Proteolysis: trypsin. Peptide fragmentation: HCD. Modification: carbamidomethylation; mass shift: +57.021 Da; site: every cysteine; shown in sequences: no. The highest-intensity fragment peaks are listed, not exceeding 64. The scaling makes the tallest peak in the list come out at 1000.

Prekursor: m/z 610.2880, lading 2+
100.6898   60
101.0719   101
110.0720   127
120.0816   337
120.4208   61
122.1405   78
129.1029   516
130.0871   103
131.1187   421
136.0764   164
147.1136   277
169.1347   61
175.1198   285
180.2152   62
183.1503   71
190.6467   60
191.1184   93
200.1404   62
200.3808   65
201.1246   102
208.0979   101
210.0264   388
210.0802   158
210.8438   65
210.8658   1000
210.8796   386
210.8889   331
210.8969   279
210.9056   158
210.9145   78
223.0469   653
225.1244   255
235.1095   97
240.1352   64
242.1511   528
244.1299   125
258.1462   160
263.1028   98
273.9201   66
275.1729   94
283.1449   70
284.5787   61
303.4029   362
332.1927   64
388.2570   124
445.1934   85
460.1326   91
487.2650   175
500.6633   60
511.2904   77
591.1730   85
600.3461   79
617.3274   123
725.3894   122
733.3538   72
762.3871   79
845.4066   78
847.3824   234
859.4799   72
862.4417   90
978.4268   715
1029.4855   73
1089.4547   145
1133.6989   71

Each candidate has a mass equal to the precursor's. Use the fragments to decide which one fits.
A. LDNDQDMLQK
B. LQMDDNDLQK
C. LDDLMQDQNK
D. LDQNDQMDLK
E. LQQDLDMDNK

Choice B, LQMDDNDLQK. Matched ions (b and y): 4 for A, 7 for B, 1 for C, 1 for D and 3 for E.

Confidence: 0.99
Fragment assignments:
101.0719 → immonium Q
129.1029 → y1-H2O
130.0871 → y1-NH3
147.1136 → y1
225.1244 → b2-NH3
242.1511 → b2
258.1462 → y2-NH3
275.1729 → y2
388.2570 → y3
460.1326 → internal DDND
617.3274 → y5
847.3824 → y7
978.4268 → y8
1089.4547 → y9-NH3